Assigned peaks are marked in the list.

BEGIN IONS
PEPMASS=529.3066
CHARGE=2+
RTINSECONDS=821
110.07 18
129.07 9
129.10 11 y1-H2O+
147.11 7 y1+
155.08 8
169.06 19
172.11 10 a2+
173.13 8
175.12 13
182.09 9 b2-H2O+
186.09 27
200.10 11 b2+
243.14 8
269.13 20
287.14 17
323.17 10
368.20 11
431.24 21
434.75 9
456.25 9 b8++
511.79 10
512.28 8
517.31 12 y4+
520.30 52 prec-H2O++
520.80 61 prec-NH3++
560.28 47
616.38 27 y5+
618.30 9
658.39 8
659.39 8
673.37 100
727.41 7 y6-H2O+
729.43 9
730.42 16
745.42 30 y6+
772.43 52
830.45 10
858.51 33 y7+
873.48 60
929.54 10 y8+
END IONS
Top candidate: QALEVDRVK (0.99)
Modifications: none; Elemental formula: C45H80N14O15; Calculated mass: 1056.5928 Da; Precursor mass error: +5.6 ppm; Share of listed intensity explained: 35%; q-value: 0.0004; Source protein: Inosine-5'-monophosphate dehydrogenase (guaB, A0A1M6CIL3); Residues the ladder does not order: D6-V8

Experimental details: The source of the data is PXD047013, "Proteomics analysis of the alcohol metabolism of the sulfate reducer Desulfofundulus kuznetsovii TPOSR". Source species: Desulfofundulus sp. TPOSR. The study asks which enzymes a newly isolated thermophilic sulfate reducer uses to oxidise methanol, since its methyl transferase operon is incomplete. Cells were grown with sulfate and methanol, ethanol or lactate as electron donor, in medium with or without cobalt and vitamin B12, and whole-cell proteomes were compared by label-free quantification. The sample: strain: TPOSR (DSM 110707); genome: GCF_011393055.1; material: cells; treatment: lactate (20 mM) as electron donor; time: mid-exponential phase. Proteins were subjected to digestion with trypsin. Note that the data were acquired on Orbitrap Exploris 480 with HCD fragmentation.